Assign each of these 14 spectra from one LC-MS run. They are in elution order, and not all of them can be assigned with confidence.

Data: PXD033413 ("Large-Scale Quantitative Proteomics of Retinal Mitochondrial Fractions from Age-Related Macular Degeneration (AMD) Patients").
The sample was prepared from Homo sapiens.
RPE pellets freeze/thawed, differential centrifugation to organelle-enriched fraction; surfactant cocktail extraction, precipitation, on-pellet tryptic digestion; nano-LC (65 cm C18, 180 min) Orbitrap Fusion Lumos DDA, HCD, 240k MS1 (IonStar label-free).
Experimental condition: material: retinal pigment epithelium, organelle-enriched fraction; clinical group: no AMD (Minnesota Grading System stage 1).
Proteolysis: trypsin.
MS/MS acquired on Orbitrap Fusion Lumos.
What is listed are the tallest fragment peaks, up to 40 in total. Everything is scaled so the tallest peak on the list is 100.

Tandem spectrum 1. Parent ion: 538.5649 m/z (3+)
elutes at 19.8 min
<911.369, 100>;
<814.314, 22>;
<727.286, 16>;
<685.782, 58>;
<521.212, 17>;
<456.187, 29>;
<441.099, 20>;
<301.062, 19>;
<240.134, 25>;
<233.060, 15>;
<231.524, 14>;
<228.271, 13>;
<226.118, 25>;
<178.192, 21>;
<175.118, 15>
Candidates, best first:
  DKSDEKPSYC[+57.0215]NS[+27.9949]R [very weak, 35%]
Ions assigned: y1 (175.12) | b2-18 (226.12) | y7^2 (456.19) | y11^2 (685.78) | y5 (727.29) | y6 (814.31) | y7 (911.37)

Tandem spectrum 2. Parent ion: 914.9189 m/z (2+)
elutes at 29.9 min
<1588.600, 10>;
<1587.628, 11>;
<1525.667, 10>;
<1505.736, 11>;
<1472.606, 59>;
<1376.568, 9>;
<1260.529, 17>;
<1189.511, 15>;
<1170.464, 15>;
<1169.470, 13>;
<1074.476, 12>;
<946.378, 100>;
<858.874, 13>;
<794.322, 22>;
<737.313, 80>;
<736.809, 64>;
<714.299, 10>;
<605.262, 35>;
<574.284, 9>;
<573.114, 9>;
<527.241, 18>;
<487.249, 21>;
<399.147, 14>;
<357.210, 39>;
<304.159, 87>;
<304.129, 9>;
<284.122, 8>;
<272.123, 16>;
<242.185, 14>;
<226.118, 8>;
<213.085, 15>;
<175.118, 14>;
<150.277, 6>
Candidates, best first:
  IKDPDAS[+27.9949]KPEDWDER [strong, 90%]
Taxon: Homo sapiens; Residues the ladder does not order: I1-K2, P4-D5, P9-D11, W12-D13
Ions assigned: y1 (175.12) | internal DP (213.09) | b2 (242.19) | internal PDA (284.12) | y2 (304.16) | b3 (357.21) | internal DPDA (399.15) | internal PDAS[+27.9949]K (527.24) | y4 (605.26) | y12^2 (736.81) | y12^2 M+1 (737.31) | y13^2 (794.32) | y7 (946.38) | y8 (1074.48) | y9 (1189.51) | y10 (1260.53) | y12 (1472.61) | b13 (1525.67) | y13 (1587.63)

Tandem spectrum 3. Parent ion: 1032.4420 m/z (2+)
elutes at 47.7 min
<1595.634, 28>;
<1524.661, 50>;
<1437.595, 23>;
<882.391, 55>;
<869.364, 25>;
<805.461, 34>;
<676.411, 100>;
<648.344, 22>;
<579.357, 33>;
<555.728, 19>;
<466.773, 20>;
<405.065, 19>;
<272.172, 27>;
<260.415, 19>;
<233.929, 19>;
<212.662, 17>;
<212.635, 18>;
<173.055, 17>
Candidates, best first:
  GDQPAASGDS[+27.9949]DDDEPPPLPR [very weak, 35%]
Ions assigned: b2 (173.06) | y2 (272.17) | y5 (579.36) | y6 (676.41) | y7 (805.46) | y17^2 (882.39) | y13 (1437.60) | y14 (1524.66)

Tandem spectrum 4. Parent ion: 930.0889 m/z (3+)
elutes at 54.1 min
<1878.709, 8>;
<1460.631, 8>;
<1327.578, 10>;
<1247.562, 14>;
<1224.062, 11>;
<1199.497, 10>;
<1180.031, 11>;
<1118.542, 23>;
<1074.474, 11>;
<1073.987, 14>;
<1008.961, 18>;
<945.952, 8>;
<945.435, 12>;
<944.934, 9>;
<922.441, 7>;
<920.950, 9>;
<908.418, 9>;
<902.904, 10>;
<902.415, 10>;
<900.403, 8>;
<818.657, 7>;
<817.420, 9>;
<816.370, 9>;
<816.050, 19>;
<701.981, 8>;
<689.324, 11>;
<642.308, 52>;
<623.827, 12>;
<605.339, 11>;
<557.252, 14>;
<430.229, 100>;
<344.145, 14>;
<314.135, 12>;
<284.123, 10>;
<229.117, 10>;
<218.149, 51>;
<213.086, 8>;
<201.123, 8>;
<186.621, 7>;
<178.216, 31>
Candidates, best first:
  IDDPTDS[+27.9949]KPEDWDKPEHIPDPDAK [very weak, 25%]
  IDDPT[+27.9949]DSKPEDWDKPEHIPDPDAK [very weak, 10%]
Ions assigned, taking the likeliest candidate: a2 (201.12) | internal DP (213.09) | y2 (218.15) | b2 (229.12) | internal PDA (284.12) | internal DPT (314.14) | b3 (344.15) | y4 (430.23) | internal PTDS[+27.9949]K (557.25) | y11^2 (623.83) | y6 (642.31) | internal PEHIPD (689.32) | b8 (900.40) | y16^2 (944.93) | y16^2 M+1 (945.44) | b18^2 (1073.99) | y10 (1118.54) | b20^2 (1180.03)

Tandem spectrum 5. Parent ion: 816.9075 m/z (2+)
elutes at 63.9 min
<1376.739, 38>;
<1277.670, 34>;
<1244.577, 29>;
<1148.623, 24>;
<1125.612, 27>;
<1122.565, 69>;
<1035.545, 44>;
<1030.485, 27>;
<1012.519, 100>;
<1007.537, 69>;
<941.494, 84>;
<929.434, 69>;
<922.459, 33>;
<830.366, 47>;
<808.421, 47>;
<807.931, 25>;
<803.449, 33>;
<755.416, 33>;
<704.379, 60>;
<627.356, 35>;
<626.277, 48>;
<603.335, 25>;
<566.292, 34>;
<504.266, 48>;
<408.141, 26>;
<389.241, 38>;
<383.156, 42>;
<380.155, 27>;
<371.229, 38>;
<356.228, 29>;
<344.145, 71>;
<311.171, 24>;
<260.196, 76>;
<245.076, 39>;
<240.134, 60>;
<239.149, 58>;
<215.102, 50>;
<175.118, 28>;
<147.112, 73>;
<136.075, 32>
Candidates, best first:
  IDGD[-18.0106]KDGFVTVDELK [weak, 45%]
  ID[-18.0106]GDKDGFVTVDELK [weak, 45%]
Taxon: Homo sapiens
Ions assigned, taking the likeliest candidate: y1 (147.11) | internal VD (215.10) | internal DE (245.08) | y2 (260.20) | internal VDE (344.15) | y3-18 (371.23) | b4 (383.16) | y3 (389.24) | y4 (504.27) | y5 (603.34) | b6 (626.28) | y6 (704.38) | y7 (803.45) | b8 (830.37) | b9 (929.43) | y9 (1007.54) | b10 (1030.49) | y10 (1122.57) | b12 (1244.58)

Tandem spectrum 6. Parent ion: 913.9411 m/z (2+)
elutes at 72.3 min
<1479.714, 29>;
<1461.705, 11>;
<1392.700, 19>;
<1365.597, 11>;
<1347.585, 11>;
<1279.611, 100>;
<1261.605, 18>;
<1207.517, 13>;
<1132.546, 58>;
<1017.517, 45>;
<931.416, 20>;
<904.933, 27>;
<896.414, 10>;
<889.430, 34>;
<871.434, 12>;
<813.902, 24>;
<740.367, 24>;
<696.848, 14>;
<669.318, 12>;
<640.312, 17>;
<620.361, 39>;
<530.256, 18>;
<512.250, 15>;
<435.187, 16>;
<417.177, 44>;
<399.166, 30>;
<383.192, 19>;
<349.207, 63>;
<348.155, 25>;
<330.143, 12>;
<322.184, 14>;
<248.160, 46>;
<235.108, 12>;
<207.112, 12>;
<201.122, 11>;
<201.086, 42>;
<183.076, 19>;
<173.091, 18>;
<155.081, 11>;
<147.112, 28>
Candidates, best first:
  EAFSLFDKDGD[-18.0106]GTITTK [weak, 45%]
  EAFSLFDKD[-18.0106]GDGTITTK [weak, 45%]
Taxon: Homo sapiens
Ions assigned, taking the likeliest candidate: y1 (147.11) | a2 (173.09) | b2-18 (183.08) | b2 (201.09) | internal SL (201.12) | internal FS-28 (207.11) | internal FS (235.11) | y2 (248.16) | b3-18 (330.14) | b3 (348.16) | y3 (349.21) | b4-18 (417.18) | b4 (435.19) | b5-18 (530.26) | y6 (620.36) | y12^2 (640.31) | y13^2 (696.85) | y14^2 (740.37) | y15^2 (813.90) | y9 (889.43) | parent-18^2 (904.93) | y10 (1017.52) | y11 (1132.55) | b11 (1207.52) | y12-18 (1261.61) | y12 (1279.61) | b13-18 (1347.59) | b13 (1365.60) | y13 (1392.70) | y14-18 (1461.71) | y14 (1479.71)

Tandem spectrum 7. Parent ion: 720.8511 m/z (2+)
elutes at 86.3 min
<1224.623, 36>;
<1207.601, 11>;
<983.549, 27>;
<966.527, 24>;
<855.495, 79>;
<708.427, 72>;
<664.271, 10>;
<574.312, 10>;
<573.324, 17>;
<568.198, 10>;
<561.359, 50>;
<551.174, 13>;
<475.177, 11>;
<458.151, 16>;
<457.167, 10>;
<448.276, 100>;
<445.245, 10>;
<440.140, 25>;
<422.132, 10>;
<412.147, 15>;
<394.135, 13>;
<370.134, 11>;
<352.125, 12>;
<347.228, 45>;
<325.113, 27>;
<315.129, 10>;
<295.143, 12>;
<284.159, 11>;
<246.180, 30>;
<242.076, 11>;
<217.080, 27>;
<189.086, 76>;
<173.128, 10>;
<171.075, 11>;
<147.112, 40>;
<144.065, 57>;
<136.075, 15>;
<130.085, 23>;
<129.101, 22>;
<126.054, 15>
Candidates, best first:
  DTN[-17.0265]GSQFFITTVK [weak, 60%]
  DTNGSQ[-17.0265]FFITTVK [very weak, 10%]
Ions assigned, taking the likeliest candidate: y1-18 (129.10) | y1-17 (130.09) | y1 (147.11) | a2 (189.09) | b2 (217.08) | internal N[-17.0265]GS (242.08) | y2 (246.18) | internal FF (295.14) | y3 (347.23) | internal N[-17.0265]GSQ (370.13) | b5-18 (440.14) | y4 (448.28) | b5 (458.15) | y5 (561.36) | b6-18 (568.20) | y6 (708.43) | y7 (855.50) | y8-17 (966.53) | y8 (983.55) | y11-17 (1207.60) | y11 (1224.62)

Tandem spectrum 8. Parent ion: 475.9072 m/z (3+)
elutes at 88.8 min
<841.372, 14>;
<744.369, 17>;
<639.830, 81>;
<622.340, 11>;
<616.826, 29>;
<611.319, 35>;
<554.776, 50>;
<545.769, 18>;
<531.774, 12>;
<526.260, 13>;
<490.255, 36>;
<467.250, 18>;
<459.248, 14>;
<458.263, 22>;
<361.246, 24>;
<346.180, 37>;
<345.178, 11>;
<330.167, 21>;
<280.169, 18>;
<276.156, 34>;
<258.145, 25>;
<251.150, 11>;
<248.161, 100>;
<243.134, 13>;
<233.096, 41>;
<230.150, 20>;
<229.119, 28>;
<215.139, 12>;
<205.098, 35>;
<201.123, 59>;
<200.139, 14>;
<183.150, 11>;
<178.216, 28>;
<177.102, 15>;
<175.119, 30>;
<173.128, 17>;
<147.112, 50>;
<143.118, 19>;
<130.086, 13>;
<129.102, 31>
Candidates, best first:
  FGLEAFSDS[+27.9949]LRR [moderate, 70%]
  FGLEAFS[+27.9949]DSLRR [very weak, 15%]
Taxon: Homo sapiens
Ions assigned, taking the likeliest candidate: y1 (175.12) | a2 (177.10) | b2 (205.10) | y4^2 (280.17) | y8^2 (490.26) | y9-18^2 (545.77) | y9^2 (554.78) | y10^2 (611.32) | y11^2 (639.83) | y6-17 (744.37)

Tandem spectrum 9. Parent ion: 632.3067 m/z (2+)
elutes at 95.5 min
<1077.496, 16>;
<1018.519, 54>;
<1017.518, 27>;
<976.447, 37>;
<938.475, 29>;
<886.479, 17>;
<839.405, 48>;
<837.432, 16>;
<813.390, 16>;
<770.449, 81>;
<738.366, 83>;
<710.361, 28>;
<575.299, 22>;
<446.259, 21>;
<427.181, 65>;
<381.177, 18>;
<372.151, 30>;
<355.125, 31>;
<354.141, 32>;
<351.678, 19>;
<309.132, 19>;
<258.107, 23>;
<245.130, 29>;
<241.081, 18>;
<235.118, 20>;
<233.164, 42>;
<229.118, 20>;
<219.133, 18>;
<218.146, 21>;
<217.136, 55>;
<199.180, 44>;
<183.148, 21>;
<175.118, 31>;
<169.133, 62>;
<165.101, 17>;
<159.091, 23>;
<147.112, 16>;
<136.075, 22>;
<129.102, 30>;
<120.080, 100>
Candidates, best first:
  [-18.0106]-ESLDVYELDAK [moderate, 70%]
Ions assigned: y1-18 (129.10) | Y immonium (136.08) | y1 (147.11) | y2 (218.15) | b4 (427.18) | y4 (446.26) | y5 (575.30) | y6 (738.37) | y7 (837.43)

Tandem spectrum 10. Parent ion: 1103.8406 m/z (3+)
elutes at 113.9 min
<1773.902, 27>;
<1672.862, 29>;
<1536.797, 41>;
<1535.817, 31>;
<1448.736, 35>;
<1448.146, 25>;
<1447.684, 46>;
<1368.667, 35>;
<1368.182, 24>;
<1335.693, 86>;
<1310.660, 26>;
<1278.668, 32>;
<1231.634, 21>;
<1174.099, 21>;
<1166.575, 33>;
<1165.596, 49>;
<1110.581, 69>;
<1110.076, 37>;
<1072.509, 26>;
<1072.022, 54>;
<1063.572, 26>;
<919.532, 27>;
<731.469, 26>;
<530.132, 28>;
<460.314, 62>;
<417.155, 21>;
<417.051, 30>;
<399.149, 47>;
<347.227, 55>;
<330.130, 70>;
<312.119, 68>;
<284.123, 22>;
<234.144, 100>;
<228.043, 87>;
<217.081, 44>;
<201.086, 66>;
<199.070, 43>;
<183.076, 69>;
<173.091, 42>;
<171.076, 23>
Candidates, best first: none found

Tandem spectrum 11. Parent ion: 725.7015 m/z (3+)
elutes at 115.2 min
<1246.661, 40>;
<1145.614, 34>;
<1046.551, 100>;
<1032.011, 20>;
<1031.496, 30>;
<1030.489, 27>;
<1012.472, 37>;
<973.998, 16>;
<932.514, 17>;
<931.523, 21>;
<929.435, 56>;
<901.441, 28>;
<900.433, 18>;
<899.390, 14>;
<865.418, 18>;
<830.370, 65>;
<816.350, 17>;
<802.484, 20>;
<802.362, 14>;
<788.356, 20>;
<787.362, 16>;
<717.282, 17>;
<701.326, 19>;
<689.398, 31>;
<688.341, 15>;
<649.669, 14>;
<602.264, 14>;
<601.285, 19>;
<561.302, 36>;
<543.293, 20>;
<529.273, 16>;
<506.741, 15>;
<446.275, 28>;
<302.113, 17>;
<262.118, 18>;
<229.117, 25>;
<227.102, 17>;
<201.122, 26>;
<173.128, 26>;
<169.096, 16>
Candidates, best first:
  IDGDKD[-18.0106]GFVTVDELKDWIK [weak, 45%]
  IDGD[-18.0106]KDGFVTVDELKDWIK [weak, 45%]
Taxon: Homo sapiens
Ions assigned, taking the likeliest candidate: a2 (201.12) | b2 (229.12) | internal DW (302.11) | y3 (446.28) | b10-18^2 (506.74) | y4-18 (543.29) | y4 (561.30) | y17^3 (649.67) | y5 (689.40) | y6 (802.48) | b8 (830.37) | b16^2 (865.42) | a9 (901.44) | b9 (929.44) | y7 (931.52) | y17^2 (974.00) | b10-18 (1012.47) | b10 (1030.49) | y18^2 (1031.50) | y8 (1046.55) | y9 (1145.61) | y10 (1246.66)

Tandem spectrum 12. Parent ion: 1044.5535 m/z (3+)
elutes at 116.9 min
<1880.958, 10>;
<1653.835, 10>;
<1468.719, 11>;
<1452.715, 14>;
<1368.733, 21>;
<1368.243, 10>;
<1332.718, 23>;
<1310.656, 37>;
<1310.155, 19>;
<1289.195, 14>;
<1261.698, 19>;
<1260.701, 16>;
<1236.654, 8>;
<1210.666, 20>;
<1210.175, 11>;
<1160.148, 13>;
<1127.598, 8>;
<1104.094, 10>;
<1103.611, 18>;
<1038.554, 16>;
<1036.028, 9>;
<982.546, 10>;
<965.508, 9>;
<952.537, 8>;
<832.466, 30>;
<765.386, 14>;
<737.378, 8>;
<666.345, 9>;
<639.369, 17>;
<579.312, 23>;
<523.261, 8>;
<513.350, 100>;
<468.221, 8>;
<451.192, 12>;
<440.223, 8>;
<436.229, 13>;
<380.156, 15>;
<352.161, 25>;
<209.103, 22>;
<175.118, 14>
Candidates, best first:
  KD[-18.0106]GNASGTTLLEALDC[+57.0215]ILPPTRPTDKPLR [very weak, 35%]
Ions assigned: y1 (175.12) | b4-17 (380.16) | a5 (440.22) | b5-17 (451.19) | b5 (468.22) | y4 (513.35) | y11^2 (639.37) | y14^2 (832.47) | parent-18^3 (1038.55) | y21^2 (1210.18) | y21^2 M+1 (1210.67) | y22^2 (1260.70) | y23^2 (1289.20) | b25^2 (1310.16) | b25^2 M+1 (1310.66) | y24^2 (1332.72) | y25^2 (1368.24) | b15 (1468.72)

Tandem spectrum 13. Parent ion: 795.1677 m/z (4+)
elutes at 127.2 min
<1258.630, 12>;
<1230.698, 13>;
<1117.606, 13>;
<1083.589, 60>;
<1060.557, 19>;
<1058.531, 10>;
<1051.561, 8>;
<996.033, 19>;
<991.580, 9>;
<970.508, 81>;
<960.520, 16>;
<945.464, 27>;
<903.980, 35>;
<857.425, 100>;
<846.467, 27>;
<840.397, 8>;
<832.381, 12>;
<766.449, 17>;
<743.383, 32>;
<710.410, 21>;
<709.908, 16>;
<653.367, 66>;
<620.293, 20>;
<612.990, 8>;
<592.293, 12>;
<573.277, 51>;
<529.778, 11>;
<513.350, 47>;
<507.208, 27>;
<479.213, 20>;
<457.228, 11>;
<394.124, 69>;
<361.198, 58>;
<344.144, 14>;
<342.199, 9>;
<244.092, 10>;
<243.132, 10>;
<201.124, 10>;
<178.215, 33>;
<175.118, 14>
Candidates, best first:
  KDGNASGTTLLEALDC[+57.0215]ILPPT[+27.9949]RPTDKPLR [very weak, 20%]
  KDGNASGTTLLEALDC[+57.0215]ILPPTRPT[+27.9949]DKPLR [very weak, 20%]
Ions assigned, taking the likeliest candidate: y1 (175.12) | y4 (513.35) | b11^2 (529.78) | y11^2 (653.37) | y12^2 (709.91) | y12^2 M+1 (710.41) | y13^2 (766.45) | b9 (832.38) | y14^2 (846.47) | y15^2 (903.98) | b10 (945.46) | y16^2 (960.52) | y17^2 (996.03) | y18-18^2 (1051.56) | y18^2 (1060.56) | b13 (1258.63)

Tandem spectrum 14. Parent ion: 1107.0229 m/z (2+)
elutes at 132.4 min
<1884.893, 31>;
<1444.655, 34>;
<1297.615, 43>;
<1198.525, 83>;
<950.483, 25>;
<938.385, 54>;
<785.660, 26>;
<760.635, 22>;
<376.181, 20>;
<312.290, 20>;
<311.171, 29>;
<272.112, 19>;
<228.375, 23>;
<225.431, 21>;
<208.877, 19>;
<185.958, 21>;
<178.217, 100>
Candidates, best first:
  QSLPASNAFVFITGC[+57.0215]D[-18.0106]SGFGR [very weak, 25%]
  QSLPASNAFVFIT[-18.0106]GC[+57.0215]DSGFGR [very weak, 10%]
  QSLPASNAFVFITGC[+57.0215]DS[-18.0106]GFGR [very weak, 5%]
Ions assigned, taking the likeliest candidate: b3-18 (311.17) | y9 (938.39) | y11 (1198.53) | y12 (1297.62) | y13 (1444.66) | y18 (1884.89)